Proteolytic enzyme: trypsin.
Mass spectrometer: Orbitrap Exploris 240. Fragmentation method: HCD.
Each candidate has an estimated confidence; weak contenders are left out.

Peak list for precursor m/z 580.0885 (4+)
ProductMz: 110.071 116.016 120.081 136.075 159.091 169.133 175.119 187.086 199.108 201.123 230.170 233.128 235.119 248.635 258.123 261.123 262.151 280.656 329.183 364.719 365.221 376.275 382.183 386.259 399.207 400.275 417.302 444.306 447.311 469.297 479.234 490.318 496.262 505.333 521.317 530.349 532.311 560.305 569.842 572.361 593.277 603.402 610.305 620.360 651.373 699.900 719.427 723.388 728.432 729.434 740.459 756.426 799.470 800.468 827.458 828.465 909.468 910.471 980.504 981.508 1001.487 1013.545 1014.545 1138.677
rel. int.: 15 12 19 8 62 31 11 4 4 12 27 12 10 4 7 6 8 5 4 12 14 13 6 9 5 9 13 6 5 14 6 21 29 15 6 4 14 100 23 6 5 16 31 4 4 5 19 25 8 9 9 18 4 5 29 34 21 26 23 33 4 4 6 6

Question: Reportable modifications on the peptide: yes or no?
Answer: Yes; a TMT 6/10/11-plex tag on K2 and a TMT 6/10/11-plex tag on K16.

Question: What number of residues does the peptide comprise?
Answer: Its length is 16 residues.

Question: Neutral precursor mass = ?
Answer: 2316.325 Da. Working: subtract the proton mass 1.00728 from the m/z, then multiply by 4.

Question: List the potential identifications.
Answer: FK(+229.16)VDLSPYPTISHINK(+229.16) (0.99)

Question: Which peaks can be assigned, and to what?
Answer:
* 110.07 = Imm-H
* 120.08 = Imm-F
* 136.08 = Imm-Y
* 230.17 = whole tag
* 376.28 = y1
* 490.32 = y2
* 505.33 = b2
* 521.32 = y7^2+
* 569.84 = y8^2+
* 603.40 = y3
* 651.37 = y9^2+
* 699.90 = y10^2+
* 719.43 = b4
* 740.46 = y4
* 1138.68 = y8

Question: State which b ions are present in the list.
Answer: b2 and b4.

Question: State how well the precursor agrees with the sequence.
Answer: +0.1 ppm, based on a calculated m/z of 580.0885.

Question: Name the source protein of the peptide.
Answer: Maleylacetoacetate isomerase (Gstz1, Q9WVL0), residues 176 to 191.

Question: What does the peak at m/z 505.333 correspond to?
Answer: mz=505.333; ion=b2; description=the first 2 residues (FK), charge 1+